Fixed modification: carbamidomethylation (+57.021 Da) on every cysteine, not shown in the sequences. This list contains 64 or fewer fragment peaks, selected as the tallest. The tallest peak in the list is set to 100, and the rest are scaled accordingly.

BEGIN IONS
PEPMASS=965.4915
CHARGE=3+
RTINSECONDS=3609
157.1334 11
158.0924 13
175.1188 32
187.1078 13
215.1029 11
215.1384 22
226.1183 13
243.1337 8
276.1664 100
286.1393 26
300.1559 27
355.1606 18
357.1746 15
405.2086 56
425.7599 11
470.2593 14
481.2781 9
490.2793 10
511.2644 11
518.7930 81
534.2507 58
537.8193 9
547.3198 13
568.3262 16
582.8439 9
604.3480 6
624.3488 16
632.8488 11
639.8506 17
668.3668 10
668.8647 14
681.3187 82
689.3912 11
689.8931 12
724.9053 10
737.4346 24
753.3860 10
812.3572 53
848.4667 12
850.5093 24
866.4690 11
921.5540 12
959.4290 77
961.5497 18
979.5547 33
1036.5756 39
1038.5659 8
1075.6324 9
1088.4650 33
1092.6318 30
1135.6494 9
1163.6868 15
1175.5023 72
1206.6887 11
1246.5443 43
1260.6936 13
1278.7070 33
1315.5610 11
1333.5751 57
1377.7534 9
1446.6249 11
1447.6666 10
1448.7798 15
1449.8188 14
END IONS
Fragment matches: 276.17 y2, 681.32 y5, 959.43 y7, 1175.50 y9, 534.25 y4, 1333.58 y11, 405.21 y3, 812.36 y6, 1246.54 y10, 1278.71 b11, 1088.47 y8, 979.55 b8, 175.12 y1, 1092.63 b9, 300.16 int(IAD), 286.14 int(ADV), 215.14 a2, 355.16 int(PQE), 961.55 b8-H2O, 639.85 b11²⁺, 624.35 int(PQERL), 357.17 int(ADVA), 1163.69 b10, 1260.69 b11-H2O, 226.12 int(PQ), 158.09 y1-NH3, 187.11 int(DV-CO), 689.89 b12²⁺+i, 848.47 b7-H2O, 215.10 int(DV), 1315.56 y11-H2O, 866.47 b7, 689.39 b12²⁺, 511.26 int(PQER), 724.91 b13²⁺, 490.28 b8²⁺, 753.39 b6, 481.28 b8-H2O²⁺, 537.82 b9-H2O²⁺, 1377.75 b12, 243.13 b2
Possible sequences: {"ELPQERLLIADVAISASEFMFEETR": "very strong, 99%"}
Chemical formula: C128H204N32O42S | Mass error: -0.2 ppm | Matched intensity: 75% | Protein's organism: Homo sapiens

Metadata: Origin (species): Homo sapiens. Enzyme: trypsin. Fragmentation | HCD.